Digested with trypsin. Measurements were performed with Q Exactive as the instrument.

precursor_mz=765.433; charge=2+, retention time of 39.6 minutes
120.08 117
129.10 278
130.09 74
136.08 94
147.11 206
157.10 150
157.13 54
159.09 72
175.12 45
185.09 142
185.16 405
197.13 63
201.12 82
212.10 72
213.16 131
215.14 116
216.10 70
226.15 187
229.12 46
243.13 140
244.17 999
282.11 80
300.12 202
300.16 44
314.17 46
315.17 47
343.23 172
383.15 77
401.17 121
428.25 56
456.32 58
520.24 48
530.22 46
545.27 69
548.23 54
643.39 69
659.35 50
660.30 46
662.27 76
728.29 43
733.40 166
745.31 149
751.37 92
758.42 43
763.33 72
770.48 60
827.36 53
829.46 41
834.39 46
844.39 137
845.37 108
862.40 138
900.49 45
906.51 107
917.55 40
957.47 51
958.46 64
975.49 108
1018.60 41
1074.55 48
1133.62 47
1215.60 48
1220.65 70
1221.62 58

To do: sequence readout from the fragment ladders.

A neutral mass of 1528.851 Da follows from the precursor at m/z 765.433 with charge 2+.

From the C-terminus, the y series, with water plus one proton (19.018) as its origin:
y1 147.11: +128.09 = K
y2 244.17: +97.06 = P
y3 343.23: +99.06 = V
y4 456.32: +113.09 = L/I
y? 770.48: +314.16 = a gap, perhaps K + W
y? 917.55: +147.07 = F
y? 1018.60: +101.05 = T
y? 1133.62: +115.02 = D
y? 1220.65: +87.03 = S
Subtract the last y ion from the whole peptide (MH+): 309.21 = an unread stretch

Starting from a proton (1.007), the b series reads from the N-terminus:
b2 213.16: +212.15 = a gap, perhaps L/I + V
b? 975.49: +762.33 = an unread stretch
b? 1074.55: +99.06 = V

The complement of y 1220.65 lies 97.06 from b 213.16: P
The complement of y 770.48 lies 215.10 from b 975.49: a gap, perhaps N + T, or Q + S

What the steps support is [212.15 Da]PSDTF[215.10 Da]VLVPK; they leave the rest open. L stands for leucine or isoleucine, which have the same mass.

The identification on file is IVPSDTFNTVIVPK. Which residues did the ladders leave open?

IV accounts for the 212.15 gap (calc. 212.152).
NT accounts for the 215.10 gap (calc. 215.091).
Whole peptide: calculated 1528.850 Da, measured 1528.851.

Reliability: 99%
Fragment ions:
imm(F): 120.08
y1-H2O: 129.10
y1-NH3: 130.09
y1: 147.11
internal PS-CO: 157.10
internal PS: 185.09
a2: 185.16
internal VP: 197.13
internal TV: 201.12
b2: 213.16
y2-H2O: 226.15
y2: 244.17
internal PSD-H2O: 282.11
internal PSD: 300.12
internal NTV: 315.17
y3: 343.23
internal PSDT: 401.17
internal NTVI: 428.25
y4: 456.32
internal PSDTF: 548.23
y12²⁺: 659.35
internal PSDTFN: 662.27
y7: 770.48
y8: 917.55
b9-H2O: 957.47
b9-NH3: 958.46
b9: 975.49
y9: 1018.60
b10: 1074.55
y10: 1133.62
y11: 1220.65